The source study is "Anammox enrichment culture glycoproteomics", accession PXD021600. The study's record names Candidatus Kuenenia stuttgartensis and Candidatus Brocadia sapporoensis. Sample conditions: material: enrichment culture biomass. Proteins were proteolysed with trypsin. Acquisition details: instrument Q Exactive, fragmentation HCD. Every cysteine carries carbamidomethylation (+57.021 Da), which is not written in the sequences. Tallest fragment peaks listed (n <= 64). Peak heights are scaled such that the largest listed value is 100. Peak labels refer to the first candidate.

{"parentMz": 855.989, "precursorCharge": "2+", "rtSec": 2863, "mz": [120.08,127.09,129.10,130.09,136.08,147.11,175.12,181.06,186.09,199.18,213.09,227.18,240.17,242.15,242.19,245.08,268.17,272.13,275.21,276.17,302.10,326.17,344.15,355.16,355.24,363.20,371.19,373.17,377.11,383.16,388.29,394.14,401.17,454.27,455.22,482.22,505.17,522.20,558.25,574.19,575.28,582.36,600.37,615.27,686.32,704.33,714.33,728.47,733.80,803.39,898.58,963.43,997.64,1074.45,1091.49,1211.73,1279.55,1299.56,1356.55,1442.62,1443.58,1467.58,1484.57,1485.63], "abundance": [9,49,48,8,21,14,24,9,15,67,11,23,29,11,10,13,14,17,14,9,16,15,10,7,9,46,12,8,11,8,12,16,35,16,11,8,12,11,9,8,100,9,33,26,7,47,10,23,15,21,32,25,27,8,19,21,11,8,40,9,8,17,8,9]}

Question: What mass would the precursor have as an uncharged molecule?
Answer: It is 1709.963 Da, since (m/z − 1.00728) × 2 gives that value.

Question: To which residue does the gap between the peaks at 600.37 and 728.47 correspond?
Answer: That is a gap of 128.10, so it matches lysine (K) (residue mass 128.09).

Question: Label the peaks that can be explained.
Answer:
129.10,a2
401.17,b4
600.37,y5
898.58,y8
997.64,y9
615.27,b6
728.47,y6
1211.73,y11
272.13,b3
302.10,int(GDE)
454.27,int(IKPD)
326.17,int(PDI)
147.11,y1
275.21,y2
388.29,y3
371.19,int(DVVG)
344.15,int(DEV)
714.33,b7
582.36,y5-18
373.17,a4
383.16,b4-18
130.09,y1-17

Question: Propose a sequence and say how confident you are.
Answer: VGDEVDVVGIKPDIKK (very high)

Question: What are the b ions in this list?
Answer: b3, b4, b6 and b7.